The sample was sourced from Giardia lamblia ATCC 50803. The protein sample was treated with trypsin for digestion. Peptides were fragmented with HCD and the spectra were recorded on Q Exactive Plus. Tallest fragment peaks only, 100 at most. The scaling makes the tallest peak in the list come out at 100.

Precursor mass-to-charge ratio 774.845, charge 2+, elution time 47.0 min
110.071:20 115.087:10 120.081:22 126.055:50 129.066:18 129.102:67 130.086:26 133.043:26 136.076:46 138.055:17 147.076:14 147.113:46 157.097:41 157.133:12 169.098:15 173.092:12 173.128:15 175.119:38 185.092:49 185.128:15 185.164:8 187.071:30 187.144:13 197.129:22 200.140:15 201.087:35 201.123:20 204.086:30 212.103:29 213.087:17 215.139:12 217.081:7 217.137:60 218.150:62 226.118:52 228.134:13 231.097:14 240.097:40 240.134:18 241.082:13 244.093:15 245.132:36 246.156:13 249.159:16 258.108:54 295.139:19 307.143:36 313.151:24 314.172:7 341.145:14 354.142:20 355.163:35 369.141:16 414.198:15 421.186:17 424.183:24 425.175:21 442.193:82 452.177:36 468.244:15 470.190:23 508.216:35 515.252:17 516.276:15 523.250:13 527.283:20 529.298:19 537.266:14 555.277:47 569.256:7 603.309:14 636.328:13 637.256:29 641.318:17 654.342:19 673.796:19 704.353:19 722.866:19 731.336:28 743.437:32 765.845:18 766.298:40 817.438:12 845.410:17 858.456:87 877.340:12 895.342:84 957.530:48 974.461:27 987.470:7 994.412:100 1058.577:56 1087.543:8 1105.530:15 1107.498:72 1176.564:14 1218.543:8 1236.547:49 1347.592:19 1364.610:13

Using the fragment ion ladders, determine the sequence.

Precursor record: m/z 774.845 | charge 2+ | neutral mass 1547.675 Da.

From the C-terminus, the y series, with water plus one proton (19.018) as its origin:
y1 147.113: +128.095 = K
y2 307.143: +160.030 = C(+57.02)
y3 421.186: +114.043 = N
y4 508.216: +87.030 = S
y5 637.256: +129.040 = E
y6 766.298: +129.042 = E
y7 895.342: +129.044 = E
y8 994.412: +99.070 = V
y9 1107.498: +113.086 = L/I
y10 1236.547: +129.049 = E
y11 1364.610: +128.063 = Q
What remains between the final y ion and the whole peptide (MH+)? 184.07 = a gap that may be P + S (this step gives no order)

Starting from a proton (1.007), the b series reads from the N-terminus:
b2 185.092: +184.085 = a gap that may be P + S (this step gives no order)
b3 313.151: +128.059 = Q
b4 442.193: +129.042 = E
b5 555.277: +113.084 = L/I
b6 654.342: +99.065 = V

These singly charged ions give only part of the sequence: <gap 184.085>QELVEEESNC[+57.0215]K. Any L could be I.

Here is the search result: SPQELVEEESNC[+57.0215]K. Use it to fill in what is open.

184.085: SP, 184.085 by calculation
Total: 1547.677 Da calculated, 1547.675 Da from the precursor.

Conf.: 99%
Peak labels:
  129.102 y1-18
  130.086 y1-17
  133.043 immonium C(cam)
  147.113 y1
  157.097 a2
  185.092 b2
  295.139 b3-18
  307.143 y2
  313.151 b3
  355.163 int(PQE)
  414.198 a4
  421.186 y3
  424.183 b4-18
  442.193 b4
  468.244 int(PQEL)
  508.216 y4
  527.283 a5
  537.266 b5-18
  555.277 b5
  636.328 b6-18
  637.256 y5
  654.342 b6
  673.796 y11-18^2+
  731.336 y12^2+
  765.845 precursor-18^2+
  766.298 y6
  877.340 y7-18
  895.342 y7
  994.412 y8
  1107.498 y9
  1218.543 y10-18
  1236.547 y10
  1347.592 y11-17
  1364.610 y11